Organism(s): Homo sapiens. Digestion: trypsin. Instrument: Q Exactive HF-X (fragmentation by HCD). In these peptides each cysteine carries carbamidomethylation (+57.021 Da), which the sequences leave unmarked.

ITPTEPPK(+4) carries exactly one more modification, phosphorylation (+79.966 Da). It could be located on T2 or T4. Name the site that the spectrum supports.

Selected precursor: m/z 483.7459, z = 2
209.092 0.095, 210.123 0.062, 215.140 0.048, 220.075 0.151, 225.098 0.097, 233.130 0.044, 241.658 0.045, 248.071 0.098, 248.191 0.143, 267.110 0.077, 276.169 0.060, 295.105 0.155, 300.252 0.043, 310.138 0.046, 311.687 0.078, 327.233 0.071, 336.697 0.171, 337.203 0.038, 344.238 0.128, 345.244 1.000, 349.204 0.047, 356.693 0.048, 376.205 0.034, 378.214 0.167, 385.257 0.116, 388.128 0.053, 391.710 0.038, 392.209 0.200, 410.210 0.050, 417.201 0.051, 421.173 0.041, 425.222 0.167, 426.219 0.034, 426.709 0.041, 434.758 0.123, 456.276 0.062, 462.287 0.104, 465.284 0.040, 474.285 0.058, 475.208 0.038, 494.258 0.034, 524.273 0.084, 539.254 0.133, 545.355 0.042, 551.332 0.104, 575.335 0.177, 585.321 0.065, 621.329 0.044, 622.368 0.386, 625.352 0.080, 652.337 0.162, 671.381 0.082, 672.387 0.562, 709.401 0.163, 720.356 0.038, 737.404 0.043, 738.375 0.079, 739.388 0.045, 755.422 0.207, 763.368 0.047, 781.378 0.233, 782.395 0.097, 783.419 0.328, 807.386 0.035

Position of the modification: T2. Written out: IT(ph)PTEPPK(+4). Agreement with y6²⁺ at 336.697, y5 at 575.335 and y6 at 672.387 is found for T2 but not for T4.

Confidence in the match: 99%
Annotated peaks:
y2	248.191
a2	267.110
b2	295.105
y3-H2O	327.233
y6²⁺	336.697
y3	345.244
y7-H3PO4²⁺	378.214
precursor-H3PO4²⁺	434.758
y4-H2O	456.276
y4	474.285
b5-H3PO4	524.273
y5	575.335
b6-H3PO4	621.329
y6	672.387
y7-H3PO4	755.422